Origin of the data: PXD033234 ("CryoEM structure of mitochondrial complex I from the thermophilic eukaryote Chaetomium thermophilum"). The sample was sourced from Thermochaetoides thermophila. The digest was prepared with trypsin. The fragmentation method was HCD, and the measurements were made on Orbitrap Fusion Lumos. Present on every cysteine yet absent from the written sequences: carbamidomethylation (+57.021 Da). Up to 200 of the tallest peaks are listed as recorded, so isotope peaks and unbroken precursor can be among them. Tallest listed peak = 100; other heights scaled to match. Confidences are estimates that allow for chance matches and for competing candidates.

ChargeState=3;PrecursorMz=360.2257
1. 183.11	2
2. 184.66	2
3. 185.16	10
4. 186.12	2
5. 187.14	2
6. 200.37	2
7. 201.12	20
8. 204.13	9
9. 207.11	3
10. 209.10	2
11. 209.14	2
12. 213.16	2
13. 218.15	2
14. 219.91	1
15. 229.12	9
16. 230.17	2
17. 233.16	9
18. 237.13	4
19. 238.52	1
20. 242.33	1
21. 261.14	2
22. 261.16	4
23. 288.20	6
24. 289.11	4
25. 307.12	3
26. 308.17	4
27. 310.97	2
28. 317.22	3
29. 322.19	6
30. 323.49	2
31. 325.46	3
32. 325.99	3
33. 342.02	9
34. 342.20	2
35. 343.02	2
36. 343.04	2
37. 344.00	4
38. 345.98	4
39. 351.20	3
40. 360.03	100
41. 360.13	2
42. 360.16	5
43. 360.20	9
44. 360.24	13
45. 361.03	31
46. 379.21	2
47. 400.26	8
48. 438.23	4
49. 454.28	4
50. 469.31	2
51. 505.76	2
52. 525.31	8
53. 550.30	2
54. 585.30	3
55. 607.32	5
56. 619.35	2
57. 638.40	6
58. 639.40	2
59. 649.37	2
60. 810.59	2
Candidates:
1. VLDLIAHVAK	99%
Intensity explained: 19%; Backbone bonds with an ion: 6 of 9; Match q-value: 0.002; Precursor neutral mass: 1077.655 Da
Explained peaks: 218.15 y2, 317.22 y3, 454.28 y4, 525.31 y5, 638.40 y6, 213.16 b2, 201.12 y2-NH3, 185.16 a2, 308.17 internal AHV, 322.19 internal IAH, 342.20 internal LDL, 379.21 internal AHVA, 639.40 y6 13C
Probable second peptide in the scan: KSALPFSFGK (3+, m/z 361.21): 204.13 y2, 351.20 y3, 400.26 b4, 438.23 y4, 585.30 y5